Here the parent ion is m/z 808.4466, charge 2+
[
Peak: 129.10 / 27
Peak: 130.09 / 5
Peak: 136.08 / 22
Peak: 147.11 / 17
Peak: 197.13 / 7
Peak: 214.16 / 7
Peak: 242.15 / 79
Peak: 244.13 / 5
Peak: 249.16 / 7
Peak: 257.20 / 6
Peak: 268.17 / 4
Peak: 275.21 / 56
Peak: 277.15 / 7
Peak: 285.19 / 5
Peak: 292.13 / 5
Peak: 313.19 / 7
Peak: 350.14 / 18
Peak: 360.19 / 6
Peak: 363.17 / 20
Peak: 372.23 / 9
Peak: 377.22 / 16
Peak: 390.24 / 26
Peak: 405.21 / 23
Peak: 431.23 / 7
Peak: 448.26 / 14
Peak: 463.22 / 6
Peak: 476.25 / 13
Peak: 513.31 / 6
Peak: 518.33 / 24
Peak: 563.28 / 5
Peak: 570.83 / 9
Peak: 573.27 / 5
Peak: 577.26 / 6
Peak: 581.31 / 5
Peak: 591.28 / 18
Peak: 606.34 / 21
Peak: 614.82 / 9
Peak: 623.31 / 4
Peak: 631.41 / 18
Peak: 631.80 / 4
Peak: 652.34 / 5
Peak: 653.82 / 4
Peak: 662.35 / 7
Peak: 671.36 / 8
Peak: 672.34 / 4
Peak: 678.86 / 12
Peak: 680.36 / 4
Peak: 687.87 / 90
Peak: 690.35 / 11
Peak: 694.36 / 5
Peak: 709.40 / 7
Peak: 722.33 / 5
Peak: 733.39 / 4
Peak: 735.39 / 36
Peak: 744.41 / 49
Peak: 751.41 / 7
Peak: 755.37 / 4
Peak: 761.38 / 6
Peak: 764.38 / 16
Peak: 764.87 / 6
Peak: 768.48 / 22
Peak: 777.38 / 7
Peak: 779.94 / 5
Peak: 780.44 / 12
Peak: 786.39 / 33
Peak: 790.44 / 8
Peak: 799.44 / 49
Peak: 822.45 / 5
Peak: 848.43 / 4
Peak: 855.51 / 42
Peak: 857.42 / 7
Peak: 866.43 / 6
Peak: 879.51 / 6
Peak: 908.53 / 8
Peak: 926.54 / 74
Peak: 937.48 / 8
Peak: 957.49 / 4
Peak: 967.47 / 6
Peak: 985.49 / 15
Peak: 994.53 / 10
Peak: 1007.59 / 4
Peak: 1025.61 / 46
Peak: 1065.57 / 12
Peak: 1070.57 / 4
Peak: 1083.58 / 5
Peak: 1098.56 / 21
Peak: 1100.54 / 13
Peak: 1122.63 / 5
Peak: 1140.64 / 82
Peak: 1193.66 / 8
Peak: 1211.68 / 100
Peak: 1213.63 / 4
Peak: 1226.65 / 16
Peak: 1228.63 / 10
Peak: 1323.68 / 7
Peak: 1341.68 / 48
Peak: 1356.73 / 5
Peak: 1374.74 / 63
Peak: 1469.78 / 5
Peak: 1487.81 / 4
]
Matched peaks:
| m/z | ion |
|---|---|
| 147.11 | y1 +K |
| 275.21 | y2 +K |
| 390.24 | y3 +D |
| 518.33 | y4 +K |
| 631.41 | y5 +L |
| 768.48 | y6 +H |
| 855.51 | y7 +S |
| 926.54 | y8 +A |
| 1025.61 | y9 +V |
| 513.31 | y9²⁺ |
| 1140.64 | y10 +D |
| 570.83 | y10²⁺ |
| 1211.68 | y11 +A |
| 606.34 | y11²⁺ |
| 1374.74 | y12 +Y |
| 687.87 | y12²⁺ |
| 744.41 | y13²⁺ +I |
| 779.94 | y14²⁺ +A |
| 242.15 | b3 +GAI |
| 405.21 | b4 +Y |
| 476.25 | b5 +A |
| 591.28 | b6 +D |
| 690.35 | b7 +V |
| 761.38 | b8 +A |
| 1098.56 | b11 +SHL |
| 1226.65 | b12 +K |
| 1341.68 | b13 +D |
| 1469.78 | b14 +K |
| 735.39 | b14²⁺ |
| 129.10 | y1-H2O |
| 130.09 | y1-NH3 |
| 257.20 | y2-H2O |
| 372.23 | y3-H2O |
| 908.53 | y8-H2O |
| 1122.63 | y10-H2O |
| 1193.66 | y11-H2O |
| 1356.73 | y12-H2O |
| 678.86 | y12-H2O²⁺ |
| 573.27 | b6-H2O |
| 672.34 | b7-H2O |
| 967.47 | b10-H2O |
| 1323.68 | b13-H2O |
| 662.35 | b13-H2O²⁺ |
| 214.16 | a3 |
| 377.22 | a4 |
| 448.26 | a5 |
| 563.28 | a6 |
| 733.39 | a8 |
| 1070.57 | a11 |
| 799.44 | parent-H2O²⁺ |
| 244.13 | internal KD |
| 249.16 | internal IY-CO |
| 277.15 | internal IY |
| 350.14 | internal YAD |
| 463.22 | internal IYAD |
| 136.08 | Y immonium |
Peptide candidates:
- GAIYADVASHLKDKK, 0.99
Modifications: none
Molecular formula: C72H118N20O22
Error: +3.5 ppm
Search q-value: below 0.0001
From protein: Pyruvate synthase subunit PorA (porA, Q6LX47)
Species: Methanococcus maripaludis
Order not fixed by the main ion series: none

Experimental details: The study covers Nitratidesulfovibrio vulgaris str. Hildenborough and Methanococcus maripaludis S2. Sample details: treatment: monoculture; material: whole cells; medium: CCMA medium, anaerobic, 37 °C; time: stationary phase. Protein digestion was performed with trypsin. The peptide ions were fragmented by HCD; the mass spectrometer was Orbitrap Exploris 480.